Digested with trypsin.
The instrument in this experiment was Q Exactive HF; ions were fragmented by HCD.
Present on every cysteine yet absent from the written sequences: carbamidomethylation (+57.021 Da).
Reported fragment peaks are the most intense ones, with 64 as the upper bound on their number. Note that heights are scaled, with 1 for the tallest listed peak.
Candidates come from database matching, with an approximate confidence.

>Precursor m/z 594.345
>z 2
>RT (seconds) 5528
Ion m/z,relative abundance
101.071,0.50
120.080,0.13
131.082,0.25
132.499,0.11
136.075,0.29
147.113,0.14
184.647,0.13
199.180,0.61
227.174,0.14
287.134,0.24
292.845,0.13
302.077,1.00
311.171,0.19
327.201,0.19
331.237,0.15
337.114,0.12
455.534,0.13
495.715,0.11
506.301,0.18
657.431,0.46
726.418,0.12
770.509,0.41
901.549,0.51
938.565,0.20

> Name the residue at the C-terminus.
Lysine (K)

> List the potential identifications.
{"SAQMILNVLAK": 0.99}

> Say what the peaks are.
901.549: y(8), 101.071: Q immonium, 657.431: y(6), 770.509: y(7), 131.082: a(2), 287.134: b(3), 327.201: int. LNV, 331.237: y(3), 147.113: y(1)

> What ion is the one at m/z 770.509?
Ion y(7) is the peak at m/z 770.509: the last 7 residues (ILNVLAK), charge 1+.

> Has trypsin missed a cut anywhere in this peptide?
Zero missed sites.